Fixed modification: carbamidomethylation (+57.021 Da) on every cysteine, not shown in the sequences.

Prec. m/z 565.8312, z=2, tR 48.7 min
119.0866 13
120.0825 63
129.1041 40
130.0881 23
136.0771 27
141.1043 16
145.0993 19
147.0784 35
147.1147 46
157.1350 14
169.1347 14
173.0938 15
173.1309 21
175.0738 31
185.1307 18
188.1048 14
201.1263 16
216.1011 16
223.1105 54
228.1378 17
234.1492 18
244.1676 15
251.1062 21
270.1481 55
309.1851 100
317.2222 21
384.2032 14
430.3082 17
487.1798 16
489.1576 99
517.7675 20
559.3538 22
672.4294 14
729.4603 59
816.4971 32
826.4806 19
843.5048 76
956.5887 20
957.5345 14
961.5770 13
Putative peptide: SSLNGLELAVK, probability 99%
Chemical formula: C49H87N13O17
Mass error: +12.0 ppm
Bonds covered: 7 of 10
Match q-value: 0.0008
Organism: Carnobacterium maltaromaticum
Precursor neutral mass: 1129.648 Da
Peaks accounted for: 129.1041 is y1-H2O | 130.0881 is y1-NH3 | 147.0784 is a2 | 147.1147 is y1 | 175.0738 is b2 | 270.1481 is b3-H2O | 317.2222 is y3 | 430.3082 is y4 | 559.3538 is y5 | 729.4603 is y7 | 826.4806 is y8-NH3 | 843.5048 is y8 | 956.5887 is y9

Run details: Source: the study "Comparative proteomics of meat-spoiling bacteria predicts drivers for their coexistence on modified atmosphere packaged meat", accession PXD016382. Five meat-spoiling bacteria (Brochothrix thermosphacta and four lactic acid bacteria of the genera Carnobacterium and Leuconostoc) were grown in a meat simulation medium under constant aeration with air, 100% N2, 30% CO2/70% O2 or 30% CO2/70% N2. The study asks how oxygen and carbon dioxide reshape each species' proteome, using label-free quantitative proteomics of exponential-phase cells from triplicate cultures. Protein cleavage by trypsin. Peptides were fragmented with HCD and the spectra were recorded on Q Exactive HF-X.